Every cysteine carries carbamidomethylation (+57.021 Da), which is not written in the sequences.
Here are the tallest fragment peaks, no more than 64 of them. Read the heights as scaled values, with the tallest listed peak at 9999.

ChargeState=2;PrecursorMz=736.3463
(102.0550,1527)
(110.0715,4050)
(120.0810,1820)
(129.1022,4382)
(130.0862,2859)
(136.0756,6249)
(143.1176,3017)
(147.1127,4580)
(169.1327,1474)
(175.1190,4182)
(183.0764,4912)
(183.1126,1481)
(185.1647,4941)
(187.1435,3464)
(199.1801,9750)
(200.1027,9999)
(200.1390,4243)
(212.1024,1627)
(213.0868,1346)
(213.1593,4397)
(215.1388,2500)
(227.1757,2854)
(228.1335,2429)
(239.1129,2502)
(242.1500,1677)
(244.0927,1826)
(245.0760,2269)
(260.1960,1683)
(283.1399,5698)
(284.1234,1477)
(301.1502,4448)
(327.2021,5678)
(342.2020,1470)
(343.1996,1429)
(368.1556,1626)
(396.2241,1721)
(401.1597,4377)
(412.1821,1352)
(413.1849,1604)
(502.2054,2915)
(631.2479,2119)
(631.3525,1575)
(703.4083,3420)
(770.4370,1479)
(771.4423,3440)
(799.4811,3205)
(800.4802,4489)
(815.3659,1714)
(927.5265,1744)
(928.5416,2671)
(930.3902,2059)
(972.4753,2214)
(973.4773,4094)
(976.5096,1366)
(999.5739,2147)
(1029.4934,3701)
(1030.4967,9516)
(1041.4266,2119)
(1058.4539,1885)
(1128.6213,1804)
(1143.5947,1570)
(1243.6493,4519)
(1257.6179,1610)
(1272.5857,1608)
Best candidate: AQTLQDAIETHMN
Est. probability: 0.99
Other candidates: -
Monoisotopic mass: 1470.6773 Da; Error: +0.5 ppm; Explained intensity: 28%; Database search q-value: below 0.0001; From protein: Thioredoxin domain-containing protein (PANT1444_LOCUS9304, A0A7S0HKB6); Position in protein: 137-149; Species: Phaeocystis antarctica
Assigned peaks:
mz,ion
401.1597,y3 +HMN
502.2054,y4 +T
631.2479,y5 +E
815.3659,y7 +AI
930.3902,y8 +D
1058.4539,y9 +Q
1272.5857,y11 +TL
200.1027,b2 +AQ
301.1502,b3 +T
1041.4266,y9-NH3
183.0764,b2-NH3
283.1399,b3-H2O
284.1234,b3-NH3
396.2241,b4-H2O
343.1996,internal-QTL
368.1556,internal-ETH
102.0550,imm. E
110.0715,imm. H
Probable second peptide in the scan: LVNIGPEDLTAGNR (2+), giving y1 175.1190, b2 213.1593, b3 327.2021, y6 631.3525, y9 972.4753, y10 1029.4934

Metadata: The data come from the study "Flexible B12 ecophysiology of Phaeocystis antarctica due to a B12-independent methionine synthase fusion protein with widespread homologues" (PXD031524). This one is from Phaeocystis antarctica. The proteins underwent trypsin digestion. MS instrument: Q Exactive.